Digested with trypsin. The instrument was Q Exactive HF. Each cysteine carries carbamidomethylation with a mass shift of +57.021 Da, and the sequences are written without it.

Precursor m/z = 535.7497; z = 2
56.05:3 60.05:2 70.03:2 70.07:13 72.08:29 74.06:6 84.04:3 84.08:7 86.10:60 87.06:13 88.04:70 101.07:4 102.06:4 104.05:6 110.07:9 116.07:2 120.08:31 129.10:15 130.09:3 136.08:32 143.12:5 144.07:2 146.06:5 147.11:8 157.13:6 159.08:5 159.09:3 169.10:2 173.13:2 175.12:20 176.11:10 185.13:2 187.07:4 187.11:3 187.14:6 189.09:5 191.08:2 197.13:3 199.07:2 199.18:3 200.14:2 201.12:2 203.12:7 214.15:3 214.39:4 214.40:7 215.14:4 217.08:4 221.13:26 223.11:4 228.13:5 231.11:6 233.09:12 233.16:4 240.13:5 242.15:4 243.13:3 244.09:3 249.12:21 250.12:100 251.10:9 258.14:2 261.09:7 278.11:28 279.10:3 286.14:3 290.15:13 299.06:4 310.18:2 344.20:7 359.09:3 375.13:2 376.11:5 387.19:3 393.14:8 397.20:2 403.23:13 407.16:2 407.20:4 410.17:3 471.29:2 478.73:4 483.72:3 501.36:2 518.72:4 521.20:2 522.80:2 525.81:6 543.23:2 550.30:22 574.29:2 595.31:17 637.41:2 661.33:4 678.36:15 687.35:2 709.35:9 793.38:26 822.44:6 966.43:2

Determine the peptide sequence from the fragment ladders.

The precursor is at m/z 535.7497, its charge is 2+, and its neutral mass is 1069.485 Da.

y series, reading in from the C-terminus, initial value water plus a proton (19.018):
y1 175.12: +156.10 = R
y2 290.15: +115.03 = D
y3 403.23: +113.08 = L/I
y4 550.30: +147.07 = F
y5 678.36: +128.06 = Q
y6 793.38: +115.02 = D
Interval from the last y ion to the full peptide (MH+): 277.11 = perhaps N + Y (order unknown)

b ladder (N-terminus first), start = proton (1.007):
b2 278.11: +277.10 = perhaps N + Y (order unknown)
b3 393.14: +115.03 = D
b4 521.20: +128.06 = Q

Partial sequence: <gap 277.10>DQFLDR. L = Leu or Ile.

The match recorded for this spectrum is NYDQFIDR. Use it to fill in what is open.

277.10: NY, 277.106 by calculation
Whole peptide: calculated 1069.483 Da, measured 1069.485.

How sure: high
Marked peaks: y1 +R 175.12 | y2 +D 290.15 | y3 +I 403.23 | y4 +F 550.30 | y5 +Q 678.36 | y6 +D 793.38 | y6++ 397.20 | y7++ +Y 478.73 | b2 +NY 278.11 | b3 +D 393.14 | b4 +Q 521.20 | y5-NH3 661.33 | b2-NH3 261.09 | b3-H2O 375.13 | b3-NH3 376.11 | a1 87.06 | a2 250.12 | internal DQ 244.09 | internal YD-CO 251.10 | internal YD 279.10 | internal YDQ 407.16 | Imm-Q-NH3 84.04 | Imm-L/I 86.10 | Imm-D 88.04 | Imm-Q 101.07 | Imm-F 120.08 | Imm-Y 136.08